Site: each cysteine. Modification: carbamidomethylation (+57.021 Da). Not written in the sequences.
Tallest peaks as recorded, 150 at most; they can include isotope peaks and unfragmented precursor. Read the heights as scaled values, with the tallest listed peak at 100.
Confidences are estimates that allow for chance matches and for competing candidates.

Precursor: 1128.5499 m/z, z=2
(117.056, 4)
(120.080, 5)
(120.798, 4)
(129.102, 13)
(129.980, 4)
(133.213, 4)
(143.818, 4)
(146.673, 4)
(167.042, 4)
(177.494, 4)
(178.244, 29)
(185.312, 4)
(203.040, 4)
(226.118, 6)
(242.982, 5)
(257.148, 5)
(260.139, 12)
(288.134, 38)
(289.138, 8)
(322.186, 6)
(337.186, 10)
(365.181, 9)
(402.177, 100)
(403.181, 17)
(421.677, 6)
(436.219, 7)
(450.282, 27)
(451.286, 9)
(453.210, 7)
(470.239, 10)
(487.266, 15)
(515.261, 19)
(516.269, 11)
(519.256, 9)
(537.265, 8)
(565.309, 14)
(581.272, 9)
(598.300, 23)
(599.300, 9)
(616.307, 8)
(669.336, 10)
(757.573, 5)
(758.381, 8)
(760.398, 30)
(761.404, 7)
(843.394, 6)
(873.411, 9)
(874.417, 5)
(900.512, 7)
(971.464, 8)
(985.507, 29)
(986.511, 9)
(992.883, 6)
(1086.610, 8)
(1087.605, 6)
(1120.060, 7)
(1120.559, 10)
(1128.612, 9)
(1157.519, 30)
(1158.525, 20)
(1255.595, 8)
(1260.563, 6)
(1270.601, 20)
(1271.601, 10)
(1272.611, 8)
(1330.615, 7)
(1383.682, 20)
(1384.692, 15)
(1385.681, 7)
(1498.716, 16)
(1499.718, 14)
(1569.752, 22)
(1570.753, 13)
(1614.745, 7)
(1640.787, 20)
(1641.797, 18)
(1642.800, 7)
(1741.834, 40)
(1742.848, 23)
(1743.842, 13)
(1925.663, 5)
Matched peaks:
120.080	Imm-F
129.102	y1-H2O
260.139	a2
288.134	b2
289.138	b2 13C
402.177	b3
403.181	b3 13C
450.282	y3
451.286	y3 13C
487.266	a4
515.261	b4
516.269	b4 13C
565.309	y4
598.300	b5-H2O
599.300	b5-H2O 13C
616.307	b5
669.336	b6-H2O
758.381	b7
843.394	y6
873.411	b8
874.417	b8 13C
971.464	y7
1157.519	y9
1158.525	y9 13C
1270.601	y10
1271.601	y10 13C
1272.611	y10 13C2
1383.682	y11
1384.692	y11 13C
1498.716	y12
1499.718	y12 13C
1569.752	y13
1570.753	y13 13C
1640.787	y14
1641.797	y14 13C
1642.800	y14 13C2
1741.834	y15
1742.848	y15 13C
1743.842	y15 13C2
Best candidate: (+26.02)-FNNITAADLLGEQYDDFRK
Estimated probability: 85%
Could also be: another sequence or form, probability 15%
Modifications: an acetaldehyde adduct on the N-terminus
Monoisotopic mass: 2255.0859 Da
Precursor error: -0.3 ppm
Precursor neutral mass: 2255.085 Da
Residues whose order the peaks leave open: F1-N2, G11-E12, Y14-D15, F17-K19

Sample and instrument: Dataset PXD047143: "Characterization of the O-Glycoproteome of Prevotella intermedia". The biological source of the sample is Prevotella intermedia ATCC 25611 = DSM 20706. Sample details: strain: ATCC 25611. Enzyme: trypsin. Measured on Orbitrap Fusion Lumos.